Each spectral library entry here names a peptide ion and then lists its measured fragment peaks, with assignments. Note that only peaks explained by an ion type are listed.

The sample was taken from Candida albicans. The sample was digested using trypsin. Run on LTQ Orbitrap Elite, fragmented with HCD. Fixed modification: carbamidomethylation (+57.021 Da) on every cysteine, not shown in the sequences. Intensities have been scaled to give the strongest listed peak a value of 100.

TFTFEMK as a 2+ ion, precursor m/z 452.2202
102.056 / 5 <imm E>
104.054 / 8 <imm M>
120.082 / 72 <imm F>
129.103 / 28 <y1-18>
130.087 / 16 <y1-17>
147.114 / 29 <y1>
221.130 / 100 <a2>
231.115 / 4 <b2-18>
249.125 / 25 <b2>
278.155 / 21 <y2>
378.168 / 15 <TFE internal>
389.187 / 10 <y3-18>
407.197 / 7 <y3>
554.269 / 6 <y4>
655.315 / 20 <y5>
Conf.: 99%